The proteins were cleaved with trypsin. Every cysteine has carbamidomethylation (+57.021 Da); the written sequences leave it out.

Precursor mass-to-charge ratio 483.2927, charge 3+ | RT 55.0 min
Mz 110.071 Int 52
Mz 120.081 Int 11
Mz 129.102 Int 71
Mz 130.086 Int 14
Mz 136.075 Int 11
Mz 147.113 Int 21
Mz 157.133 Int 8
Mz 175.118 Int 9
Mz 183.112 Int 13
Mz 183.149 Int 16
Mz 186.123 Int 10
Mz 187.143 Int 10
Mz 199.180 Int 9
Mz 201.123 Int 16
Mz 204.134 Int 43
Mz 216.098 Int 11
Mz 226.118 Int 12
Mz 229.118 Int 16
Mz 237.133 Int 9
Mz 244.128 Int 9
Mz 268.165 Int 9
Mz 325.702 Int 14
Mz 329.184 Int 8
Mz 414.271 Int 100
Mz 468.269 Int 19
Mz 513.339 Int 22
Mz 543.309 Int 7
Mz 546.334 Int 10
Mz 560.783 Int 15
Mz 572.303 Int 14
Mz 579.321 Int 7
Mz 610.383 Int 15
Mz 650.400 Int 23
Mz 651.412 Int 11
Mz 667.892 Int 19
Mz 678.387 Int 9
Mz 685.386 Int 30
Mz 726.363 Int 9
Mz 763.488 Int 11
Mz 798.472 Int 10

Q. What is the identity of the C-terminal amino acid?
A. Lysine (K)

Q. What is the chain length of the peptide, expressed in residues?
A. Residue count: 13.

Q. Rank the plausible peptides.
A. LDKTNIIHVPIGK
Match confidence: 0.99
Other candidates: none found

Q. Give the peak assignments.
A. 414.271 y4, 129.102 y1-H2O, 110.071 immonium H, 204.134 y2, 685.386 b6, 650.400 y6, 513.339 y5, 147.113 y1, 468.269 b8 2+, 667.892 y12 2+, 201.123 a2, 229.118 b2, 610.383 y11 2+, 325.702 y6 2+, 130.086 y1-NH3, 572.303 b5, 763.488 y7, 216.098 int(TN), 798.472 b7, 546.334 y10 2+, 186.123 y2-H2O, 268.165 int(PIG), 237.133 int(HV), 244.128 int(DK), 329.184 int(TNI)

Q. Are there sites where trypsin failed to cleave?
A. Count: 1. Location: after K3.

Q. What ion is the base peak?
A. The peak at m/z 414.271 belongs to y4, i.e. the last 4 residues (PIGK), charge 1+.

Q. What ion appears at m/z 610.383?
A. At m/z 610.383 the ion is y11 2+, which denotes the last 11 residues (KTNIIHVPIGK), charge 2+.